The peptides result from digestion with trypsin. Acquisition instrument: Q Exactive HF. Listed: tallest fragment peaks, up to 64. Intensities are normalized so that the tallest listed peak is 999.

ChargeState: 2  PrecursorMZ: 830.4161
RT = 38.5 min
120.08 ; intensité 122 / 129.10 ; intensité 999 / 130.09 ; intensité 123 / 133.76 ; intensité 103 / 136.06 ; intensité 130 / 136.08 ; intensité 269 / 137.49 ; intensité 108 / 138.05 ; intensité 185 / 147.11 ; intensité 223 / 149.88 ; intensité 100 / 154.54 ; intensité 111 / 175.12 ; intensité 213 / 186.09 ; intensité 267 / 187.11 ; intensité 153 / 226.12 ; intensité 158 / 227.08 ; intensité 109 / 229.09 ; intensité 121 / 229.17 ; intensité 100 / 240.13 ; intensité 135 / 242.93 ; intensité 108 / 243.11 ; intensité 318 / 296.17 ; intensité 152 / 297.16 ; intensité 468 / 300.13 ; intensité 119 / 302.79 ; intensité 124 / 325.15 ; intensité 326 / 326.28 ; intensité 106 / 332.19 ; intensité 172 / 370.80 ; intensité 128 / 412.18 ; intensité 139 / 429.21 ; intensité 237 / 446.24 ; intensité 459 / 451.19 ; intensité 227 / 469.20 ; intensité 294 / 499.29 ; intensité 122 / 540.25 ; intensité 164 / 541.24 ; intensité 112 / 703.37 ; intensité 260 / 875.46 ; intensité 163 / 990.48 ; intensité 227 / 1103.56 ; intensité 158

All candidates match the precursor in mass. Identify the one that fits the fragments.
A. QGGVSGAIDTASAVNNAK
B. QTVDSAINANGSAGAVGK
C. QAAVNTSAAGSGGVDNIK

Choose A, QGGVSGAIDTASAVNNAK. Matched b and y ion counts: 9 for A, 1 for B and 1 for C.

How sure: 99%
Peak identities: y1-H2O at 129.10, y1-NH3 at 130.09, y1 at 147.11, b2 at 186.09, VS internal at 187.11, NN internal at 229.09, b3 at 243.11, NNA internal at 300.13, b4-NH3 at 325.15, y3 at 332.19, b5-NH3 at 412.18, b5 at 429.21, y4 at 446.24, b6-NH3 at 469.20, y7 at 703.37, y9 at 875.46, y10 at 990.48